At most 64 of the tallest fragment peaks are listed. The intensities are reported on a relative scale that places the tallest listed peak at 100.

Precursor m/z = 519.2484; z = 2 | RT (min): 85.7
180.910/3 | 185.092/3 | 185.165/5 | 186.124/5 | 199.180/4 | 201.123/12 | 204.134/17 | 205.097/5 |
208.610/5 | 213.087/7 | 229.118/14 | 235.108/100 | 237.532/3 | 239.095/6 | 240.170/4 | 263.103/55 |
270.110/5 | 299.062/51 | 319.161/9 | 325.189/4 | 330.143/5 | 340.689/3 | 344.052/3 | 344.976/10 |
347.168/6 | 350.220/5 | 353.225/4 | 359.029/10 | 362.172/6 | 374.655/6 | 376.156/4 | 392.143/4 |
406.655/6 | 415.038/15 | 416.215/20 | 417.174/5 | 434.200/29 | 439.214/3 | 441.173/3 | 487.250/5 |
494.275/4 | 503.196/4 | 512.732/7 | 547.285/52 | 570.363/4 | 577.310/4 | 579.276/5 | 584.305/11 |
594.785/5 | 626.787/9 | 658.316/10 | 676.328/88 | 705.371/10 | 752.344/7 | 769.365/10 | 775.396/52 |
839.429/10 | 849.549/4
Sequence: DFVELSGDR (confidence 99%)
Modifications: none
Chemical formula: C44H68N12O17
Calculated mass: 1036.4825 Da
Intensity explained: 57%
Backbone bonds with an ion: 5 of 8
Source protein: Acetyl-coenzyme A carboxylase carboxyl transferase subunit alpha (accA, Q8KG09)
Taxon: Chlorobaculum tepidum
Observed mass: 1036.482 Da
Residues whose order the peaks leave open: D1-F2, G7-R9
Peak annotations:
- internal LS, 201.123
- internal VE, 229.118
- a2, 235.108
- b2, 263.103
- y3-NH3, 330.143
- y3, 347.168
- b3, 362.172
- y4-NH3, 417.174
- y4, 434.200
- y5, 547.285
- y6-H2O, 658.316
- y6, 676.328
- y7, 775.396
Likely also present: LVHSSESHM[Oxidation]IDLQYPDGK (4+), giving y2 204.134, y3 319.161, b3 350.220, y4 416.215, y5 579.276

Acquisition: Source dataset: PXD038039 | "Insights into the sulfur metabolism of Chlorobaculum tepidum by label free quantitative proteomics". The analysed material came from Chlorobaculum tepidum TLS. Experimental condition: material: whole cell lysate; time: 40 hours post incubation. Digest: trypsin. Note that fragmentation was by HCD.